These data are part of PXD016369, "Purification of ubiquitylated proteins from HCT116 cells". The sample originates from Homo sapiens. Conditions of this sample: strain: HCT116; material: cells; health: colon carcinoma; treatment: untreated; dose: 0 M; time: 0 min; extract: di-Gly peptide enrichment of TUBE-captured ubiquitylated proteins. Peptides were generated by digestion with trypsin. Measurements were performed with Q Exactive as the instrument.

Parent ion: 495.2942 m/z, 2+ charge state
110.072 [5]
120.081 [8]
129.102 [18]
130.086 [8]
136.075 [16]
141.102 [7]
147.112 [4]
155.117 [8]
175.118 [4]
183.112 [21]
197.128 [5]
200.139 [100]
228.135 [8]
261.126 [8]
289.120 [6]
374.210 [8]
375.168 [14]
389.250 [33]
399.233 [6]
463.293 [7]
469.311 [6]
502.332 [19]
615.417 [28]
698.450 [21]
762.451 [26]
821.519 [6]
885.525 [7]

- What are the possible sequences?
  NIM(+15.99)LLK(+114.04)K
Assignment confidence: confident
Other candidates: none found

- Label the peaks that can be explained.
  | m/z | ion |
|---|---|
| 129.10 | y1-H2O |
| 130.09 | y1-NH3 |
| 147.11 | y1 |
| 200.14 | a2 |
| 228.14 | b2 |
| 261.13 | int. IM(+15.99) |
| 374.21 | int. IM(+15.99)L |
| 375.17 | b3 |
| 389.25 | y2 |
| 463.29 | precursor-CH4SO²⁺ |
| 469.31 | int. LLK(+114.04) |
| 502.33 | y3 |
| 615.42 | y4 |
| 698.45 | y5-CH4SO |
| 762.45 | y5 |

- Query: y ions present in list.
  y1, y2, y3, y4 and y5.

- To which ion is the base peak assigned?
  At m/z 200.139: a2, corresponding to the first 2 residues (NI), charge 1+, minus CO.

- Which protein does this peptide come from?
  Cold shock domain-containing protein E1 (CSDE1, O75534), residues 175 to 181.